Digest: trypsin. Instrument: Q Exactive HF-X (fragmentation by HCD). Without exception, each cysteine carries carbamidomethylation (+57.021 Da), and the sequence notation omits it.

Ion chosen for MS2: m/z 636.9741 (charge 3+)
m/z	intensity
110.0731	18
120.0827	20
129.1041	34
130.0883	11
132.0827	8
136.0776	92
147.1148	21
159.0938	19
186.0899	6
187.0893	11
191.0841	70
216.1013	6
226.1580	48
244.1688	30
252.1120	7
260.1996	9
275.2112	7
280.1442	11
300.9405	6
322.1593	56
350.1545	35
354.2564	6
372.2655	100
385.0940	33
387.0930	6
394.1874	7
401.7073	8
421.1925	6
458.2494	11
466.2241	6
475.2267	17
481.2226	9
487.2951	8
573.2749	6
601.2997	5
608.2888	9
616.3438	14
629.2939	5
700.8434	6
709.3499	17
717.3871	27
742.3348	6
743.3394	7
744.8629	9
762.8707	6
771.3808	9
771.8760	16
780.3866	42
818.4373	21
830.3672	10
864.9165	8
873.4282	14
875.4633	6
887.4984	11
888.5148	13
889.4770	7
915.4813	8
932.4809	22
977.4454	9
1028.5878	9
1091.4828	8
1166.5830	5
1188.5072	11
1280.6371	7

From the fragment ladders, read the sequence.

For precursor m/z 636.9741 and charge 3+: neutral mass 1907.900 Da.

The y series is read from the C-terminus and starts from water plus a proton (19.018):
y1 147.1148: +128.0970 = K
y2 275.2112: +128.0964 = K
y3 372.2655: +97.0543 = P
y4 487.2951: +115.0296 = D
y5 616.3438: +129.0487 = E
y6 717.3871: +101.0433 = T
y7 818.4373: +101.0502 = T
y8 932.4809: +114.0436 = N
y10 1166.5830: +234.1021 = perhaps A + Y, or F + S, or H + P (order unknown)
y11 1280.6371: +114.0541 = N
Whole peptide (MH+) minus the last y ion: 628.27 = residues left unassigned

Beginning at a proton (1.007), read the b ions from the N-terminus:
b2 350.1545: +349.1472 = perhaps W + Y (order unknown)
b3 421.1925: +71.0380 = A
b5 629.2939: +208.1014 = perhaps A + H (order unknown)
b6 743.3394: +114.0455 = N
b7 830.3672: +87.0278 = S
b8 977.4454: +147.0782 = F
b9 1091.4828: +114.0374 = N

Partial sequence: [349.1472]A[208.1014]NSFNTTEDPKK.

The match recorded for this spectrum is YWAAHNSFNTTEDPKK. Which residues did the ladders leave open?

349.1472 = YW (calculated 349.143)
208.1014 = AH (calculated 208.096)
Whole peptide: calculated 1907.880 Da, measured 1907.900.

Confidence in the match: 0.99
Ion assignments:
110.0731: Imm-H
120.0827: Imm-F
129.1041: y1-H2O+
130.0883: y1-NH3+
136.0776: Imm-Y
147.1148: y1+
159.0938: Imm-W
216.1013: int(NT)
226.1580: int(PK)
252.1120: int(HN)
275.2112: y2+
280.1442: int(AAH)
322.1593: a2+
350.1545: b2+
354.2564: y3-H2O+
372.2655: y3+
394.1874: int(AAHN)
421.1925: b3+
466.2241: int(WAAH)
487.2951: y4+
601.2997: a5+
616.3438: y5+
629.2939: b5+
709.3499: y12++
717.3871: y6+
743.3394: b6+
744.8629: y13++
771.3808: y14-H2O++
771.8760: y14-NH3++
780.3866: y14++
818.4373: y7+
830.3672: b7+
864.9165: y15-NH3++
873.4282: y15++
932.4809: y8+
977.4454: b8+
1091.4828: b9+
1166.5830: y10+
1280.6371: y11+